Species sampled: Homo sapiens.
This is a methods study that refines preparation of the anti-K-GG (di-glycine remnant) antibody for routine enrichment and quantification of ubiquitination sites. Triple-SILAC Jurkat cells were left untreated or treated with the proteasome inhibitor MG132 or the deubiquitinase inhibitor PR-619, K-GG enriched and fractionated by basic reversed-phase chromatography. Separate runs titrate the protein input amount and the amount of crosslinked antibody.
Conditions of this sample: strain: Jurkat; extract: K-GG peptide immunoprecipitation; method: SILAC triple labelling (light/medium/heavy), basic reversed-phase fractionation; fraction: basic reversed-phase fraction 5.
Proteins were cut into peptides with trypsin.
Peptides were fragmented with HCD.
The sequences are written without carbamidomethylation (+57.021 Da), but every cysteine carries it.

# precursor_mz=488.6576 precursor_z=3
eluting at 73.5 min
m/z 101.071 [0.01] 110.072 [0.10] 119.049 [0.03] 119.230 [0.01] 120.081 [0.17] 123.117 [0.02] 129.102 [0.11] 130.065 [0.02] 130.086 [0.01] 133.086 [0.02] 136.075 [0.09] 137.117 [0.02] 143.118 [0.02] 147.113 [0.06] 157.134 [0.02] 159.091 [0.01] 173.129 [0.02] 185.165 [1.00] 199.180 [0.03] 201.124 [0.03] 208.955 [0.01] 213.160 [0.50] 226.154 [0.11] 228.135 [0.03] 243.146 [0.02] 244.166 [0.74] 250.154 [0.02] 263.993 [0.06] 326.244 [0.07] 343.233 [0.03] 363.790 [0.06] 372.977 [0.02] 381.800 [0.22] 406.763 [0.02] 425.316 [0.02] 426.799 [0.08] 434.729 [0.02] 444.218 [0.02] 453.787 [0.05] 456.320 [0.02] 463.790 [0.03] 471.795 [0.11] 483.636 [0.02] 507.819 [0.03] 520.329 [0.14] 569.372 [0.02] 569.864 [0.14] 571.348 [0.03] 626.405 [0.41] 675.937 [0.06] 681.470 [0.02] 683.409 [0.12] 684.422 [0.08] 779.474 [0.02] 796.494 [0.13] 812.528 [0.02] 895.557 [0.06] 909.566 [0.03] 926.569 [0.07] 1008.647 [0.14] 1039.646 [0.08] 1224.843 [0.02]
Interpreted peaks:
| m/z | ion |
|---|---|
| 185.165 | a2 |
| 244.166 | y2 |
| 213.160 | b2 |
| 626.405 | y11^2 |
| 520.329 | y9^2 |
| 1008.647 | b9 |
| 569.864 | y10^2 |
| 129.102 | y1-H2O |
| 226.154 | y2-H2O |
| 684.422 | y6 |
| 1039.646 | y9 |
| 326.244 | b3 |
| 926.569 | y8 |
| 147.113 | y1 |
| 675.937 | y12^2 |
| 343.233 | y3 |
| 463.790 | y8^2 |
| 571.348 | y5 |
| 228.135 | int LN |
| 456.320 | y4 |
| 243.146 | int NK |
| 425.316 | b4 |
| 812.528 | y7 |
| 406.763 | y7^2 |
| 130.086 | y1-NH3 |
Interpretation: LVLVLNKIDLVPK (prob. 99%)
Mods: none
Molecular formula: C70H126N16O17
Calculated mass: 1462.9487 Da
From protein: Guanine nucleotide-binding protein-like 3-like protein (GNL3L, Q9NVN8)
Residues: 168-180
Observed mass: 1462.951 Da